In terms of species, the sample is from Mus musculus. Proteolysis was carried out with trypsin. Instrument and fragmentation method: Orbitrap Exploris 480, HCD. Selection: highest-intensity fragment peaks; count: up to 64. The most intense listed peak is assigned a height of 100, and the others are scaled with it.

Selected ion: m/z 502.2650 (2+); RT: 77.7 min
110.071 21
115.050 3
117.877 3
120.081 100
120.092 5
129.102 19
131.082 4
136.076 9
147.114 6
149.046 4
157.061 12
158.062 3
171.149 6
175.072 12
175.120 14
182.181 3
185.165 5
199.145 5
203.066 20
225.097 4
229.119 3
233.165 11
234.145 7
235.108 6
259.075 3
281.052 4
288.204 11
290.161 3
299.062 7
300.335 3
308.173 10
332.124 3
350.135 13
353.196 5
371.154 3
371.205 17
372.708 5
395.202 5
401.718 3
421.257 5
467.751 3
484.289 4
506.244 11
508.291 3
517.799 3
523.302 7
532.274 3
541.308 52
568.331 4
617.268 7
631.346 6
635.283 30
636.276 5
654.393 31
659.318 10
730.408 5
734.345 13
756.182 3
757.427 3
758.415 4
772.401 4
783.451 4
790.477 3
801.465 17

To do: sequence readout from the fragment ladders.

The neutral mass of the precursor (m/z 502.2650, 2+) is 1002.515 Da.

The y ions, taken from the C-terminus, build up from water plus a proton (19.018):
y1 147.114: +128.096 = K
y2 234.145: +87.031 = S
y3 371.205: +137.060 = H
y4 484.289: +113.084 = L/I
y5 541.308: +57.019 = G
y6 654.393: +113.085 = L/I
y7 801.465: +147.072 = F
Going from the last y ion to the whole peptide (MH+): 202.06 = a gap, perhaps A + M, or C + V, or D + S

The b ions, taken from the N-terminus, build up from a proton (1.007):
b2 203.066: +202.059 = a gap, perhaps A + M, or C + V, or D + S
b3 350.135: +147.069 = F

Putting the steps together: (202.059 Da)FLGLHSK. This is not a full sequence. L is written for L/I.

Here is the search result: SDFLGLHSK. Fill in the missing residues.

202.059: SD, 202.059 by calculation
The peptide's calculated mass is 1002.513 Da.

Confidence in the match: confident, 99%
Peak labels: 110.071 = H immonium | 120.081 = F immonium | 129.102 = y1-H2O | 147.114 = y1 | 175.072 = a2 | 203.066 = b2 | 225.097 = internal HS | 234.145 = y2 | 308.173 = internal GLH | 332.124 = b3-H2O | 350.135 = b3 | 353.196 = y3-H2O | 371.205 = y3 | 395.202 = internal GLHS | 421.257 = internal LGLH | 484.289 = y4 | 523.302 = y5-H2O | 541.308 = y5 | 654.393 = y6 | 783.451 = y7-H2O | 801.465 = y7